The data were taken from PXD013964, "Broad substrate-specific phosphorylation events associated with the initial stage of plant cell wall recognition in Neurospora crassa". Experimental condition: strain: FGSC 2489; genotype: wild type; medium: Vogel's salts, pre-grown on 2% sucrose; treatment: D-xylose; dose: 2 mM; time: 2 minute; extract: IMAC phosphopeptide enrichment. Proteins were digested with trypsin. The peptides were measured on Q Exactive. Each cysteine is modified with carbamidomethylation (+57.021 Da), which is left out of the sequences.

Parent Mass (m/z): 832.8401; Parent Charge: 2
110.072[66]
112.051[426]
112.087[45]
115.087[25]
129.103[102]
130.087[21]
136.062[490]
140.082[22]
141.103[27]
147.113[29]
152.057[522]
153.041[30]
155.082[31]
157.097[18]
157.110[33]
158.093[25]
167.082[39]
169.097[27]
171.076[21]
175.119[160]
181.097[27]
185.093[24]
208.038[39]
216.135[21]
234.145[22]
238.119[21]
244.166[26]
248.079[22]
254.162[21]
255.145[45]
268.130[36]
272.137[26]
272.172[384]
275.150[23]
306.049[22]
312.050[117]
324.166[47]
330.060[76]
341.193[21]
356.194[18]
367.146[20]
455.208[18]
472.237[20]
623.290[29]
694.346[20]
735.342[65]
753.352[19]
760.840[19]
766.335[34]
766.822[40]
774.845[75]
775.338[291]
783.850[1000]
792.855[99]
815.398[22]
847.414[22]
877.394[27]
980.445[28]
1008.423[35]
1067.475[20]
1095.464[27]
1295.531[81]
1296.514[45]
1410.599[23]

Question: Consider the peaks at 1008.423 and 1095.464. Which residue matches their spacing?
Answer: Difference 87.041, in line with serine (S) (residue mass 87.032).

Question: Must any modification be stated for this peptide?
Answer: Affirmative: phosphorylation on S12.

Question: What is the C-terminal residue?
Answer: It is arginine (R).

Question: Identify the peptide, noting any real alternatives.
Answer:
  RYNNGSGQMSMS[Phospho]PR (prob. 0.99)

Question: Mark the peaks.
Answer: precursor-H3PO4++ (783.850); y2+ (272.172); y1+ (175.119); b12-H3PO4+ (1295.531); y2-NH3+ (255.145); immonium R-NH3 (112.087); b9+ (1008.423); y1-H2O+ (157.110); b8+ (877.394); b10+ (1095.464); y1-NH3+ (158.093); y13-H3PO4+ (1410.599); y2-H2O+ (254.162); y3-H3PO4+ (341.193); y4-H3PO4+ (472.237); a10+ (1067.475)

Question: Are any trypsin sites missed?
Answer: missed=1; after R1.

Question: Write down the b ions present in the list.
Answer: b8, b9 and b10.